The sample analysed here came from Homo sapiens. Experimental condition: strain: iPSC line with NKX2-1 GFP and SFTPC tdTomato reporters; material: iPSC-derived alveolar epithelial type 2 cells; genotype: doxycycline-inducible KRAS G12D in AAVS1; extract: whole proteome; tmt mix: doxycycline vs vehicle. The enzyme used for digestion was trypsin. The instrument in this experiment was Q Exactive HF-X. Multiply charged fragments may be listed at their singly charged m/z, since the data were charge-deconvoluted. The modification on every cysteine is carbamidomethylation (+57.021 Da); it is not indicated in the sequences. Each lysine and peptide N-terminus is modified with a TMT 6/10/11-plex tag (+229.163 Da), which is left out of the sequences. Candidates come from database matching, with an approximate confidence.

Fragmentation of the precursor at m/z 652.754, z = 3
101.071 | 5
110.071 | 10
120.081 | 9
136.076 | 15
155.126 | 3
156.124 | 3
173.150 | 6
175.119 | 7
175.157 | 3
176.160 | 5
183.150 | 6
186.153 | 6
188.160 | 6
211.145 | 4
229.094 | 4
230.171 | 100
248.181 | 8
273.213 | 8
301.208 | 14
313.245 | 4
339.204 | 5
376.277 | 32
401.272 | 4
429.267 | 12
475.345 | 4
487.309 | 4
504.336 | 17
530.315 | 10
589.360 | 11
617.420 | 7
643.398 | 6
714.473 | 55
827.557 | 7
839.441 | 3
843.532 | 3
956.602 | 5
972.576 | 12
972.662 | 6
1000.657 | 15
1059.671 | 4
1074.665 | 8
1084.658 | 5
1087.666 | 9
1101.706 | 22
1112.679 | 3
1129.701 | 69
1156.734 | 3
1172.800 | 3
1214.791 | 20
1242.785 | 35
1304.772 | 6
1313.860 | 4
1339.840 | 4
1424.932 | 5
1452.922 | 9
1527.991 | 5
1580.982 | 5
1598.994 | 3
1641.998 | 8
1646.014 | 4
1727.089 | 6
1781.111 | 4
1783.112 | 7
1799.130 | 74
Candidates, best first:
* AQTLKELPLQK (firm)
PTMs: only the fixed ones
Elemental formula: C81[13C]12H161N18[15N]3O23
Calculated monoisotopic mass: 1955.2388 Da
Bonds covered: 10 of 10
Source protein: Sorbin and SH3 domain-containing protein 1 (SORBS1, Q9BX66)
Protein positions: 806-816
Organism: Homo sapiens
Precursor neutral mass: 1955.240 Da
Residues the ladder does not order: none
Marked peaks:
101.071,imm(Q)
183.150,internal LP-CO
211.145,internal LP
230.171,intact tag
273.213,a1
301.208,b1
339.204,internal PLQ
376.277,y1
401.272,a2
429.267,b2
487.309,y2-NH3
504.336,y2
530.315,b3
617.420,y3
643.398,b4
714.473,y4
827.557,y5
956.602,y6
972.662,a5
1000.657,b5
1101.706,a6
1112.679,b6-NH3
1129.701,b6
1214.791,a7
1242.785,b7
1313.860,y7
1339.840,b8
1424.932,a9
1452.922,b9
1527.991,y9
1580.982,b10